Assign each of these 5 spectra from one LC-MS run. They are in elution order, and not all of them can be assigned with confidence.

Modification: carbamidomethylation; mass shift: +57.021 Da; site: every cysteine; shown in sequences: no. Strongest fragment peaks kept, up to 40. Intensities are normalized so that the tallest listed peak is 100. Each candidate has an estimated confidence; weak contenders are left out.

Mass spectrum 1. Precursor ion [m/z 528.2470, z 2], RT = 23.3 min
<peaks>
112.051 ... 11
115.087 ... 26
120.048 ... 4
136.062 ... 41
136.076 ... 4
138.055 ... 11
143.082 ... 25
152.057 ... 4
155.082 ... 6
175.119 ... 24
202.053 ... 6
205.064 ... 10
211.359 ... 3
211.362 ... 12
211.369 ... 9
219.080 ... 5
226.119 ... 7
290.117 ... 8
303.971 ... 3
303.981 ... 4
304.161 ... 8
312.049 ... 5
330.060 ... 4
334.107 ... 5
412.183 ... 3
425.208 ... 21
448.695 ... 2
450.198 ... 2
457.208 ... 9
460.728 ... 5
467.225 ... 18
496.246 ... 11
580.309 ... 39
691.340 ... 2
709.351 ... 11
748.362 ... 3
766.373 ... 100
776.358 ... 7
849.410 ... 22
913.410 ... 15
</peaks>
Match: AAM[+15.9949]GELYER (0.99)
Mass error: +3.9 ppm
Protein's organism: Mus musculus
Ion assignments:
  115.087 a(2)
  136.076 imm(Y)
  143.082 b(2)
  175.119 y(1)
  205.064 int. M[+15.9949]G
  219.080 int. AM[+15.9949]
  226.119 b(3)-CH4SO
  290.117 b(3)
  304.161 y(2)
  334.107 int. M[+15.9949]GE
  412.183 b(5)-CH4SO
  425.208 y(7)-CH4SO++
  448.695 y(7)-NH3++
  450.198 y(3)-NH3
  457.208 y(7)++
  467.225 y(3)
  496.246 precursor-CH4SO++
  580.309 y(4)
  691.340 y(5)-H2O
  709.351 y(5)
  748.362 y(6)-H2O
  766.373 y(6)
  849.410 y(7)-CH4SO
  913.410 y(7)

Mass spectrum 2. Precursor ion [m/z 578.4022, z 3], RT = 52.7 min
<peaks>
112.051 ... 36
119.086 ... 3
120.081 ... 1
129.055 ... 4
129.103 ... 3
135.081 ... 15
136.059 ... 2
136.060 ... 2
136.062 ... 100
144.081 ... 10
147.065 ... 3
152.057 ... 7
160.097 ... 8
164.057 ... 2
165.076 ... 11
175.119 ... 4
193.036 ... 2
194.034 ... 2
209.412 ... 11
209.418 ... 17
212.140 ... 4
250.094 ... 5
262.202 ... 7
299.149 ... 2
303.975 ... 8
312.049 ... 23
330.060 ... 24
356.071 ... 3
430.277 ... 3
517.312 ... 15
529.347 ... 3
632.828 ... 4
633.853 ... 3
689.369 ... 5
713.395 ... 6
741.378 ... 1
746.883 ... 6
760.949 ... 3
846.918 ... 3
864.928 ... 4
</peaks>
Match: no reliable match

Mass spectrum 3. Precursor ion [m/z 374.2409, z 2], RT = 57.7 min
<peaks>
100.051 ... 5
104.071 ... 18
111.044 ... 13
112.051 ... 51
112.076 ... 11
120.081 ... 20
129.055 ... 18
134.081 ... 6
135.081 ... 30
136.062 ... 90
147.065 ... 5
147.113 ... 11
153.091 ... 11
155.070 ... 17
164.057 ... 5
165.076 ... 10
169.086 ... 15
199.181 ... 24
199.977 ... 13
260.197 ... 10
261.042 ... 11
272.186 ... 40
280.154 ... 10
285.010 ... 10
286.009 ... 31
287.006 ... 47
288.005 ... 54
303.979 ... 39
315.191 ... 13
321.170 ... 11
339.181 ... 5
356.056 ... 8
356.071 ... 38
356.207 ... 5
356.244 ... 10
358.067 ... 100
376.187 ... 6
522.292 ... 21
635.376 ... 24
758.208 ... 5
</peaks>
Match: no reliable match

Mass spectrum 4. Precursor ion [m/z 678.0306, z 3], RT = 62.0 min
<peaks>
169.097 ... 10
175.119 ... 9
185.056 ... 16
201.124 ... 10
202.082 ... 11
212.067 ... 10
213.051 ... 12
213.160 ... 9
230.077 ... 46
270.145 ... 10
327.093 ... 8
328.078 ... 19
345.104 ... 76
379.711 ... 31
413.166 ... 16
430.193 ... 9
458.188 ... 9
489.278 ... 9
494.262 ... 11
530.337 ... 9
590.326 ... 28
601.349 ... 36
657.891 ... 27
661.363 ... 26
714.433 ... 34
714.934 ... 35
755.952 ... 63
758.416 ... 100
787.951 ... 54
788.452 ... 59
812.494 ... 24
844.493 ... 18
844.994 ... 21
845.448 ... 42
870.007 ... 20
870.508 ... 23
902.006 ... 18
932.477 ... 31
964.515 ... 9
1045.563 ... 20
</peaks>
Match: unassigned

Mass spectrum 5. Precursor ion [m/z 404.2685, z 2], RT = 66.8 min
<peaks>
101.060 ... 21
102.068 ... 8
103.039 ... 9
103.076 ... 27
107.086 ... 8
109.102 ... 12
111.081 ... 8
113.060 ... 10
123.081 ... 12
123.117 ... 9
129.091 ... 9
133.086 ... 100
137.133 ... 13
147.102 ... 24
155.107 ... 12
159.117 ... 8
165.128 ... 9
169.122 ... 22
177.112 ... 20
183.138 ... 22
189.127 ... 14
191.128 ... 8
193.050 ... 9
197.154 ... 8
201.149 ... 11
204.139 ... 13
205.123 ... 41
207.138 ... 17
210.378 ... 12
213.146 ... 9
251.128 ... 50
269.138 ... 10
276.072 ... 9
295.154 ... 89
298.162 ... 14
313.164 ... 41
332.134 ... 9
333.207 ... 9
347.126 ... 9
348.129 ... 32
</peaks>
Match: no reliable match

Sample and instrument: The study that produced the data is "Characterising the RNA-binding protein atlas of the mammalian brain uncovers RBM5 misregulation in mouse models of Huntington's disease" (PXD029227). Sample organism: Mus musculus. The protease used was trypsin. Fragmentation method: HCD.